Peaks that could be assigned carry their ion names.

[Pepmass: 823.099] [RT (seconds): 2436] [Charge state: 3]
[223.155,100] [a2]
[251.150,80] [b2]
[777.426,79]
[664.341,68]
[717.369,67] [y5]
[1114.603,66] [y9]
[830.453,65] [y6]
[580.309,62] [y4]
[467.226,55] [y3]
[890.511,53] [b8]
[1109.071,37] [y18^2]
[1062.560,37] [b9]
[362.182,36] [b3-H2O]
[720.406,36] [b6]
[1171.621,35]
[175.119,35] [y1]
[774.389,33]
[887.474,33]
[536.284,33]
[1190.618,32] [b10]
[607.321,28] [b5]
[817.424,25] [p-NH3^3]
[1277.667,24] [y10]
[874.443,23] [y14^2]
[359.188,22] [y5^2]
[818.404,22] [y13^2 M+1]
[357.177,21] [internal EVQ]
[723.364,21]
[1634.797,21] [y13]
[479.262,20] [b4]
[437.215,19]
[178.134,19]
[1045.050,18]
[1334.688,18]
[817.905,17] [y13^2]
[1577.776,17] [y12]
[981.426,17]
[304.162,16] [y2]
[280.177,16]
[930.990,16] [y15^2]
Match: HIEVQILGD[Carbamidomethyl]QYGNILHLYER (prob. 0.90)
Mods: carbamidomethylation on D9
Molecular formula: C111H171N31O33
Matched intensity: 72%
Cleavages seen: 15 of 19
Source protein: Pyruvate carboxylase, mitochondrial (PC, P11498)
Position in protein: 244-263
Neutral mass: 2466.275 Da
Residues whose order the peaks leave open: H1-I2, E3-V4, G12-I14

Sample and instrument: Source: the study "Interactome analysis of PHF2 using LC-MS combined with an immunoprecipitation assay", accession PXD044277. Source species: Homo sapiens. The study seeks proteins that interact with the histone demethylase PHF2 in liver cancer cells. HepG2 cells expressing Flag/SBP-tagged PHF2 were lysed, and PHF2 complexes were pulled down with either anti-Flag or streptavidin affinity beads, then identified by LC-MS/MS. The sample: strain: HepG2; material: cells; genotype: overexpression of Flag/SBP-tagged PHF2; extract: streptavidin affinity pull-down; treatment: bait: Flag/SBP-PHF2. Digestion protease: trypsin. Measured on Q Exactive (HCD).